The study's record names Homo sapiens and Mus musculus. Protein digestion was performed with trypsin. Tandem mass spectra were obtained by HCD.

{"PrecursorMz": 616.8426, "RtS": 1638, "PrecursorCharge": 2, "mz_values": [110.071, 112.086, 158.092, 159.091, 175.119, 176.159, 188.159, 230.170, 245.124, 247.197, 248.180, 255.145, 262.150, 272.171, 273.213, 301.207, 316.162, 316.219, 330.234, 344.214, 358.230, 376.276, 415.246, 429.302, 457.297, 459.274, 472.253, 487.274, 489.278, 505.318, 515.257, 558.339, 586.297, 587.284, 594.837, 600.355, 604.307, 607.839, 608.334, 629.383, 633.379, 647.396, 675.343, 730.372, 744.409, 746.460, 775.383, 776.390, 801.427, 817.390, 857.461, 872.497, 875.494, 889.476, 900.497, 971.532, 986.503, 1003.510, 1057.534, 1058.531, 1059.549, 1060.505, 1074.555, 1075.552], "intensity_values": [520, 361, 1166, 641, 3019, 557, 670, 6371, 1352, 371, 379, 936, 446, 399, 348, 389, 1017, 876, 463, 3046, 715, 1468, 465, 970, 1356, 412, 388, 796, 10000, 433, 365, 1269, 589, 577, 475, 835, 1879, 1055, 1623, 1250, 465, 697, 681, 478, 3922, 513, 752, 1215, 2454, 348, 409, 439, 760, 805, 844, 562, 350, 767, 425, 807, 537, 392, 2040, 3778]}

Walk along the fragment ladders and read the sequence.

The 2+ precursor ion, m/z 616.8426, has neutral mass 1231.671 Da.

The y series goes from the C-terminus, and its starting value is water plus a proton (19.018):
y1 175.119: +156.101 = R
y2 262.150: +87.031 = S
y? 489.278: +227.128 = a gap that may be A + R, or L/I + N, or Q + V (this step gives no order)
y? 604.307: +115.029 = a mass that would fit D
y? 675.343: +71.036 = A
y? 776.390: +101.047 = T
y? 889.476: +113.086 = L/I
From the last y ion to the intact peptide (MH+): 343.20 = N with the terminal +229.16

The b ladder begins at 1.007 (a proton) and is read from the N-terminus:
b1 344.214: +343.207 = N with the terminal +229.16
b2 457.297: +113.083 = L/I
b4 629.383: +172.086 = a gap that may be A + T (this step gives no order)
b5 744.409: +115.026 = a mass that would fit D
b6 801.427: +57.018 = G
b7 900.497: +99.070 = V
b8 971.532: +71.035 = A
What is left from the last b ion to MH+ less water: 243.14 = a gap that may be R + S (this step gives no order)

These steps get as far as (+229.16)-NLTA<gap 115.026>GVASR, leaving the gaps open. Leu and Ile weigh the same, so both are written L.

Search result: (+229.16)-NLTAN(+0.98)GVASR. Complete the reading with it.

Gap 115.026 -> N(+0.98) (115.027)
Total: 1231.672 Da calculated, 1231.671 Da from the precursor.

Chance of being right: 99%
Fragment matches: y1 (175.119) | y2 (262.150) | y5 (489.278) | y6 (604.307) | y7 (675.343) | y8 (776.390) | y9 (889.476) | b1 (344.214) | b2 (457.297) | b4 (629.383) | b5 (744.409) | b6 (801.427) | b7 (900.497) | b8 (971.532) | y1-NH3 (158.092) | y2-NH3 (245.124) | y3-NH3 (316.162) | y5-NH3 (472.253) | y6-H2O (586.297) | y6-NH3 (587.284) | a1 (316.219) | a2 (429.302) | precursor-H2O++ (607.839) | precursor-NH3++ (608.334) | Imm-R-NH3 (112.086) | intact tag (230.170)